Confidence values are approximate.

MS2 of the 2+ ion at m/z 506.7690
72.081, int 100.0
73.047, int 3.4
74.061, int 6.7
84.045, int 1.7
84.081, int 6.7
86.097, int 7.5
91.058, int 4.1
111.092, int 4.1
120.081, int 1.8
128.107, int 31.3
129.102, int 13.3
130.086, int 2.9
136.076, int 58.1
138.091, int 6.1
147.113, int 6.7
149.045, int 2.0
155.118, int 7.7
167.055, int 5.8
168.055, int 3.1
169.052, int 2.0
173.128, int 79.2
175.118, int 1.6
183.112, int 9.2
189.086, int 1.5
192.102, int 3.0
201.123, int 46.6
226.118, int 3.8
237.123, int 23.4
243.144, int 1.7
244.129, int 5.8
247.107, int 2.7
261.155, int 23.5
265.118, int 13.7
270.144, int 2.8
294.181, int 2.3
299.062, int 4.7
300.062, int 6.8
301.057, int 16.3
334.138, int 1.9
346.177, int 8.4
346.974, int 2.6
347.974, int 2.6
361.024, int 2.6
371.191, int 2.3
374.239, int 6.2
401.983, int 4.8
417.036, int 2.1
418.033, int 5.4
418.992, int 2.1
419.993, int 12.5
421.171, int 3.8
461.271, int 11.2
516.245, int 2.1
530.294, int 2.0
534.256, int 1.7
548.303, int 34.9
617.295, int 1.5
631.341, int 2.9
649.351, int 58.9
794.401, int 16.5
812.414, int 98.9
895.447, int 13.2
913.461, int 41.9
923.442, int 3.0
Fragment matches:
- y_1 +K, 147.113
- y_2 +N, 261.155
- y_3 +L, 374.239
- y_4 +S, 461.271
- y_5 +S, 548.303
- y_6 +T, 649.351
- y_7 +Y, 812.414
- y_8 +T, 913.461
- b_2 +VT, 201.123
- y_1-H2O, 129.102
- y_1-NH3, 130.086
- y_2-H2O, 243.144
- y_2-NH3, 244.129
- y_5-H2O, 530.294
- y_6-H2O, 631.341
- y_7-H2O, 794.401
- y_8-H2O, 895.447
- b_2-H2O, 183.112
- b_3-H2O, 346.177
- b_5-H2O, 534.256
- a_2, 173.128
- int. TS, 189.086
- int. TY-CO, 237.123
- int. TY-H2O, 247.107
- int. TY, 265.118
- immonium V, 72.081
- immonium T, 74.061
- immonium K-NH3, 84.081
- immonium L/I, 86.097
- immonium Y, 136.076
Proposed sequence: VTYTSSLNK
ID confidence: confident, 99%
Alternative assignments: n/a
Molecular formula: C44H73N11O16
Bond coverage: 8 of 8
From protein: Putative auto-transporter adhesin, head GIN domain (SAMN05444388_103180, A0A1M5KRB3)
Observed mass: 1011.523 Da
Order not shown by the fragments: none

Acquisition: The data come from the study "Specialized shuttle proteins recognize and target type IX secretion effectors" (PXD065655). The sample originates from Flavobacterium johnsoniae. Recorded for this sample: strain: CJ1827 (streptomycin-resistant derivative of ATCC 17061); material: cell lysate; medium: Casitone Yeast Extract (CYE); extract: anti-GFP co-immunoprecipitation after DSSO cross-linking. The peptides result from digestion with trypsin. The spectra were recorded on Q Exactive Plus. Fragment peaks have been charge-reduced to 1+ wherever their charge could be determined.